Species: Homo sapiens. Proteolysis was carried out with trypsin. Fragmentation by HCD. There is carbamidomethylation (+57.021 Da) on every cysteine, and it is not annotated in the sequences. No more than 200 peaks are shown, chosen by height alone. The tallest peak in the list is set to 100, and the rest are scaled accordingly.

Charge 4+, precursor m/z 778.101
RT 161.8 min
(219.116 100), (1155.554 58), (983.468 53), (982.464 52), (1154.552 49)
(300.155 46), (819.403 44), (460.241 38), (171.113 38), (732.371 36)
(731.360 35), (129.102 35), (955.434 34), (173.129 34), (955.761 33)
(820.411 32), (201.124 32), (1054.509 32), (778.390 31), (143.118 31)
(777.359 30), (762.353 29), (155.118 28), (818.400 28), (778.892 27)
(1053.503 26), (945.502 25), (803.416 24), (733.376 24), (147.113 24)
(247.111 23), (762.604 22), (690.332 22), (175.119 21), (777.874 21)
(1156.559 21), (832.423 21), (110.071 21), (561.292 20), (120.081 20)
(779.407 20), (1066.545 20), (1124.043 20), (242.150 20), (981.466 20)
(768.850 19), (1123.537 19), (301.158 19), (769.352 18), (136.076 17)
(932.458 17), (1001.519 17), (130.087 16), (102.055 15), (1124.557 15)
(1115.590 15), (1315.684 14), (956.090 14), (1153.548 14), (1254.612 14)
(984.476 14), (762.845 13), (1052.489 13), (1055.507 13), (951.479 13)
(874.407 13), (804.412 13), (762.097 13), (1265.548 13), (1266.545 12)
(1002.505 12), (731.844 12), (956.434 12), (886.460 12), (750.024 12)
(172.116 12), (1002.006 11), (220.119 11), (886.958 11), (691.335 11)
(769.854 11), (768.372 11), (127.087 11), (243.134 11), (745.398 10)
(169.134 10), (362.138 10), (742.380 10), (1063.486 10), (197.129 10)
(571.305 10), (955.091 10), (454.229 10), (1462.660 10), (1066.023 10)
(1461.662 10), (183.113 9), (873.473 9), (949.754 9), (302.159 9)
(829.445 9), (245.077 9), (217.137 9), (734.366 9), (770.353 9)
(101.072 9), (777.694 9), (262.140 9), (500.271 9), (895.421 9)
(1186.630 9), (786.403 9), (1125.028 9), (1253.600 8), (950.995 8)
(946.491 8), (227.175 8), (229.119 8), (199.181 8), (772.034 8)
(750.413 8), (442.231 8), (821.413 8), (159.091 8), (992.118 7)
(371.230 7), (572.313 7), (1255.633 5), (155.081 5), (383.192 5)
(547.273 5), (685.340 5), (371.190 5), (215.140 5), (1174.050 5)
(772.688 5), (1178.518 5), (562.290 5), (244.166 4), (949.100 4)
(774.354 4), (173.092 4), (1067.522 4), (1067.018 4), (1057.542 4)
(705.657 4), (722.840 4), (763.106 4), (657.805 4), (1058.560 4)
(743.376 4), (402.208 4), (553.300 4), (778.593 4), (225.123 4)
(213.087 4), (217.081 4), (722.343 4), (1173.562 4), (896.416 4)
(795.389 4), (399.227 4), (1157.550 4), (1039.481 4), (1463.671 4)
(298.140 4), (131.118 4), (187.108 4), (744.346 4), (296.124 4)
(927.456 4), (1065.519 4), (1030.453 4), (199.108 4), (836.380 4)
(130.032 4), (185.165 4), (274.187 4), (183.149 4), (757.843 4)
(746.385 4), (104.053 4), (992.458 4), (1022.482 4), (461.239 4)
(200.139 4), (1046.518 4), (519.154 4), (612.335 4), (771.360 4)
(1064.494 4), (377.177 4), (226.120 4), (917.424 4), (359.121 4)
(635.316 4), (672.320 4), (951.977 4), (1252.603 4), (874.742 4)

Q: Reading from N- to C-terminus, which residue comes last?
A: That is lysine (K).

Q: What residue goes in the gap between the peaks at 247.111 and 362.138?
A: Subtraction gives 115.027, which matches the residue mass of aspartate (D) (115.027).

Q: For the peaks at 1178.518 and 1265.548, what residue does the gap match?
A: The separation is 87.030, consistent with serine (S) at residue mass 87.032.

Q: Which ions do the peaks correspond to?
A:
mz,ion
147.113,y1
262.140,y2
460.241,y4
561.292,y5
690.332,y6
803.416,y7
402.208,y7 2+
932.458,y8
1178.518,y10
1265.548,y11
795.389,y14 2+
1123.537,y20 2+
955.091,y25 3+
247.111,b2
362.138,b3
129.102,y1-H2O
130.087,y1-NH3
173.092,y3-H2O 2+
442.231,y4-H2O
672.320,y6-H2O
722.343,y13-H2O 2+
183.113,b2-CH4SO
298.140,b3-CH4SO
219.116,a2
762.097,p-CH4SO 4+
300.155,internal-TPT
359.121,internal-DEN
519.154,internal-DENC
102.055,imm. E
104.053,imm. M
110.071,imm. H
120.081,imm. F
220.119,a2 M+1
301.158,internal-TPT M+1
562.290,y5 M+1
691.335,y6 M+1
722.840,y13-H2O 2+ M+1
762.353,p-CH4SO 4+ M+1
762.604,p-CH4SO 4+ M+2
1124.043,y20 2+ M+1
1266.545,y11 M+1

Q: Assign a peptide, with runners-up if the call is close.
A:
1) M(+15.99)VDENCVGFDHTVKPVSDMELETPTDK (very high)